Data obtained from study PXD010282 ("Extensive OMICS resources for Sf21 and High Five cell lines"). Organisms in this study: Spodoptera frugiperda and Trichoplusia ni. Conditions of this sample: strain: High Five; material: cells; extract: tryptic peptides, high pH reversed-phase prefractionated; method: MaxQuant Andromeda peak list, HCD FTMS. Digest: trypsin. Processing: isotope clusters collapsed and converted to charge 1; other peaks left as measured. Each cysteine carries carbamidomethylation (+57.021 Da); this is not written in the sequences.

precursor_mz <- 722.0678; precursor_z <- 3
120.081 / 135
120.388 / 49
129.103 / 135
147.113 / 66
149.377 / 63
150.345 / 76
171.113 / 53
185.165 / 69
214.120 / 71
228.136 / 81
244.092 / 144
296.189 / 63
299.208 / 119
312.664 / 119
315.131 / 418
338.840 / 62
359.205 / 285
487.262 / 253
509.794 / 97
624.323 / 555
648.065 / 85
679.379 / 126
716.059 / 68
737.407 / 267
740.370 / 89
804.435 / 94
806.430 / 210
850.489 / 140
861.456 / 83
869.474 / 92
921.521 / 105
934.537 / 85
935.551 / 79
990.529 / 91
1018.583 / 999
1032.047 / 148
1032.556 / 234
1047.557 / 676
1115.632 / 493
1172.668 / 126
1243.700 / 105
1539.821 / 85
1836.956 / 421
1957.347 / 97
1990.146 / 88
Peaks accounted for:
147.11,y1 +K
921.52,y8
228.14,b2 +NI
1018.58,b8
509.79,b8²⁺
1115.63,b9 +P
1243.70,b10 +Q
679.38,b11²⁺ +N
129.10,y1-H2O
1032.56,y9-NH3
487.26,b4-NH3
716.06,parent-H2O³⁺
Ranked matches:
1. NIYISKWLPQNEILAHPK (probable, 90%)
Elemental formula: C102H158N26O26; Calculated mass: 2163.1841 Da; Share of listed intensity explained: 35%; Source protein: SFRICE_000208 (SFRICE_000208, A0A2H1W091); Protein positions: 838-855; Protein's organism: Spodoptera frugiperda; Observed mass: 2163.182 Da; Order not fixed by the main ion series: N1-I2, Y3-L8, E12-P17